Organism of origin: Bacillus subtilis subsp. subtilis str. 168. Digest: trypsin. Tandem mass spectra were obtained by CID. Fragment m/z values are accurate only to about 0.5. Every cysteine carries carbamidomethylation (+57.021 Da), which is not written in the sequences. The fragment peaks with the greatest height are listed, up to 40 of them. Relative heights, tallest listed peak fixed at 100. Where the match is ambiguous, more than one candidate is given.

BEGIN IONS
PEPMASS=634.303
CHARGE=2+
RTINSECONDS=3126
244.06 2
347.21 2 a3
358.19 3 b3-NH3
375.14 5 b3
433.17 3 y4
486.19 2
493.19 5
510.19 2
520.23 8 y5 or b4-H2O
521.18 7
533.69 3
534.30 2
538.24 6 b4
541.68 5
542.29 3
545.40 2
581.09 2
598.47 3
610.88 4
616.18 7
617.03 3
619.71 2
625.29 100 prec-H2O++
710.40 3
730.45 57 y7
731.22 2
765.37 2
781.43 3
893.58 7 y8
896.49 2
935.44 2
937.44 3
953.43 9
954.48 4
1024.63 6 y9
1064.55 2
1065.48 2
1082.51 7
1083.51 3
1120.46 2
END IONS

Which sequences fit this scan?
* QDMYPLSSAQK (99%)

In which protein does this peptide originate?
Surfactin synthase subunit 2 (srfAB, Q04747), residues 2094 to 2104.

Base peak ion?
The peak at m/z 625.29 is prec-H2O++: the whole peptide after loss of water.

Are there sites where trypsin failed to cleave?
No missed sites.

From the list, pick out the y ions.
y4, y7, y8 and y9.